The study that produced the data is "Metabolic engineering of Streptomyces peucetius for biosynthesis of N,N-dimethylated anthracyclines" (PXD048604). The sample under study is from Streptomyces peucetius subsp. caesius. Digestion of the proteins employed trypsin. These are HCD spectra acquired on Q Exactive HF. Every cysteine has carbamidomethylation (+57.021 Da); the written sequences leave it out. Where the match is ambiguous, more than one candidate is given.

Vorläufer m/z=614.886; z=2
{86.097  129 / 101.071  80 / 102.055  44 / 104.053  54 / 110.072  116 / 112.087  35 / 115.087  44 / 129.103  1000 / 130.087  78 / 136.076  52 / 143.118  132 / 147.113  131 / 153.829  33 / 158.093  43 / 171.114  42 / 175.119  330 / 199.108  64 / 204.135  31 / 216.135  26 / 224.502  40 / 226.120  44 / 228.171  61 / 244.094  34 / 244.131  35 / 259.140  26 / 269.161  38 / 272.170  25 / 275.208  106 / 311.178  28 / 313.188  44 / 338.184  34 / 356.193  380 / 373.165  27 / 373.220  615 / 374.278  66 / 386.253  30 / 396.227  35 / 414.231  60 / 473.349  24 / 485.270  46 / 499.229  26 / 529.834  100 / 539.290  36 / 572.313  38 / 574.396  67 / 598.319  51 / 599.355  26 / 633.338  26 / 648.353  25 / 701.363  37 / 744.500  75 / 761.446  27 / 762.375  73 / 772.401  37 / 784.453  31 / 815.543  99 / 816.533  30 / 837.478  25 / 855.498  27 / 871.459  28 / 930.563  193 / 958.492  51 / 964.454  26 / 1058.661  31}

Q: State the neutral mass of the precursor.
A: 1227.757 Da. Working: subtract the proton mass 1.00728 from the m/z, then multiply by 2.

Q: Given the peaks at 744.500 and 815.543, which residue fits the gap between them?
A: That is a gap of 71.043, so it matches alanine (A) (residue mass 71.037).

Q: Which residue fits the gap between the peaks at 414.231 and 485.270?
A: The peaks are 71.039 apart, matching alanine (A) with residue mass 71.037.

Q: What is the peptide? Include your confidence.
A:
1. GLKDAGITVVKK (99%)

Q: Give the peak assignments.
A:
y1 +K: 147.113
y2 +K: 275.208
y3 +V: 374.278
y4 +V: 473.349
y5 +T: 574.396
y7 +GI: 744.500
y8 +A: 815.543
y9 +D: 930.563
y10 +K: 1058.661
y10^2: 529.834
b2 +GL: 171.114
b4 +KD: 414.231
b5 +A: 485.270
b9: 855.498
y1-18: 129.103
y1-17: 130.087
b4-18: 396.227
b9-18: 837.478
a2: 143.118
internal DAG: 244.094
L/I immonium: 86.097

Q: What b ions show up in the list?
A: b2, b4, b5 and b9.

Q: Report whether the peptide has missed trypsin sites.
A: Missed cleavage count: 2; located after K3 and K11.